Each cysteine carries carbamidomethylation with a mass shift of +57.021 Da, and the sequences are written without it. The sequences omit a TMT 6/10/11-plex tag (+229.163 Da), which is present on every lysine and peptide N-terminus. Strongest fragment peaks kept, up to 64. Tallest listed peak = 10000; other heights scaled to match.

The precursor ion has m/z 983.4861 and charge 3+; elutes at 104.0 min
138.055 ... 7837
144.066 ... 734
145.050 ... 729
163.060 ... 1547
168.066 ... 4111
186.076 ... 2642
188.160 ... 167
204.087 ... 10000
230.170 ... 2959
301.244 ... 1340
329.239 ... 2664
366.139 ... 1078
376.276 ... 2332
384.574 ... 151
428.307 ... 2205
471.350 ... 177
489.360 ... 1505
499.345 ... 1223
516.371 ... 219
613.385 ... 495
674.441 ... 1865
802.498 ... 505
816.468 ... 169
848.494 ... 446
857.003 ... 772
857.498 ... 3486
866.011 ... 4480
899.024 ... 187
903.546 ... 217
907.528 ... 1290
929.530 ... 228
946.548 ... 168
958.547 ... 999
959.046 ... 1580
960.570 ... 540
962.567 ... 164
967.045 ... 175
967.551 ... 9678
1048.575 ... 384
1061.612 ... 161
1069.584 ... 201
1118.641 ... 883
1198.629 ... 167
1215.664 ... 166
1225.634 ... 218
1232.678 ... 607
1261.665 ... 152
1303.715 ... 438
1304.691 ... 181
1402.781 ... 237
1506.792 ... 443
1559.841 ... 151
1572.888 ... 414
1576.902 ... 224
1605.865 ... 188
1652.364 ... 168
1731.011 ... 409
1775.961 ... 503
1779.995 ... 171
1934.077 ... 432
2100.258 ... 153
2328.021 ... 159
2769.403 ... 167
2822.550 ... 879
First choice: VVAN(+1216.42)GTGTQGQLK via the M+1 peak
Match probability: 0.90
Mods: an N-glycan of composition HexNAc2Hex5 on N4
Matched intensity: 78%
Backbone bonds with an ion: 11 of 12
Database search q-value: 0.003
Protein's organism: Homo sapiens
Order taken from the database: G10-Q11
Annotated peaks: 204.087 [ox HexNAc], 967.551 [Y1++], 138.055 [ox HexNAc fragment], 866.011 [Y0++], 168.066 [ox HexNAc-2H2O], 230.170 [whole tag], 329.239 [b1], 186.076 [ox HexNAc-H2O], 376.276 [y1], 428.307 [b2], 674.441 [y4], 489.360 [y2], 301.244 [a1], 499.345 [b3], 366.139 [ox HexHexNAc], 1118.641 [y9], 144.066 [ox HexNAc fragment], 1232.678 [y10], 960.570 [y7], 802.498 [y5], 613.385 [b4], 1303.715 [y11], 1731.011 [Y0], 1402.781 [y12], 929.530 [b8], 1225.634 [b11-NH3], 903.546 [y6], 471.350 [a3], 1215.664 [y10-NH3], 1061.612 [y8]

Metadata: Sampled organism(s): Homo sapiens. The sample: material: lung tissue; clinical group: never-smoker lung adenocarcinoma without EGFR or ALK alteration; extract: tryptic peptides, high-pH reversed-phase fraction, global proteome; fraction: 21. The proteins were cleaved with trypsin. MS2 spectra: HCD, acquired on Q Exactive.